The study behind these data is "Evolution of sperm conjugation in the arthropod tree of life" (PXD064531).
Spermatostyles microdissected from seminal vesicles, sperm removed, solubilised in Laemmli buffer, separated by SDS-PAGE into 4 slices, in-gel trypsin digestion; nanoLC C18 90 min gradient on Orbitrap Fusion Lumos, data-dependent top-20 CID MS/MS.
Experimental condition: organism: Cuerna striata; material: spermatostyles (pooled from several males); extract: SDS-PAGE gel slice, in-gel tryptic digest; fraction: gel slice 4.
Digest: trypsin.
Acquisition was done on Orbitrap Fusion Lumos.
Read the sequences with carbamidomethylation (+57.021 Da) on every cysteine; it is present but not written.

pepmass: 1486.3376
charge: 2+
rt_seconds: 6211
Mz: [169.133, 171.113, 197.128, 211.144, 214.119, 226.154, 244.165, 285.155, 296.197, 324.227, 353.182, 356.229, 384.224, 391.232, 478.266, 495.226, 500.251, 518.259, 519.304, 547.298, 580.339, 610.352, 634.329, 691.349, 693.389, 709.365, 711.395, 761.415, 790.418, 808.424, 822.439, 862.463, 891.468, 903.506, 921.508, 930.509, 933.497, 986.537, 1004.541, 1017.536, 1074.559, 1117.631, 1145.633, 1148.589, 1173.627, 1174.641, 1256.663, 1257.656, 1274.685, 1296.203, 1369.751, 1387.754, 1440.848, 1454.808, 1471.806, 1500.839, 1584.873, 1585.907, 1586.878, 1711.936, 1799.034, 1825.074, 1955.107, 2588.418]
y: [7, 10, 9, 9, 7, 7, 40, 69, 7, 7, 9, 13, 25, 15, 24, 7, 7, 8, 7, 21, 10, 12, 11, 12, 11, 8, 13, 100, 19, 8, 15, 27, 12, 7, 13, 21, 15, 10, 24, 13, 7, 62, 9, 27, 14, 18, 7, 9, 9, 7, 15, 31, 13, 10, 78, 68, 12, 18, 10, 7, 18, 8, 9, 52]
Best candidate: AVNVPVVGGHSGVTIIPLISQATPSVSFPK
Confidence: 99%
PTMs: none | Chemical formula: C136H223N35O39 | Calculated monoisotopic mass: 2970.6542 Da | Error: +2.2 ppm | Intensity explained: 72% | Bonds covered: 18 of 29 | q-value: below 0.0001 | Observed mass: 2970.661 Da
Ion assignments:
  169.13 internal-VP-CO
  171.11 b2
  197.13 internal-VP
  211.14 internal-IP
  214.12 internal-VN
  226.15 y2-H2O
  244.17 y2
  285.16 b3
  296.20 internal-VPV
  324.23 internal-IIP
  356.23 a4
  384.22 b4
  391.23 y3
  478.27 y4
  518.26 internal-PSVSF
  547.30 internal-PVVGGH
  580.34 b6
  610.35 internal-PLISQA
  761.42 y7
  862.46 y8
  930.51 b10
  933.50 y9
  1017.54 b11
  1074.56 b12
  1145.63 b24-H2O²⁺
  1148.59 y11
  1173.63 b13
  1256.66 b14-H2O
  1257.66 b14-NH3
  1274.69 b14
  1369.75 b15-H2O
  1387.75 b15
  1454.81 y14-NH3
  1471.81 y14
  1500.84 b16
  1584.87 y15
  1799.03 y17
  1955.11 y19
  2588.42 y26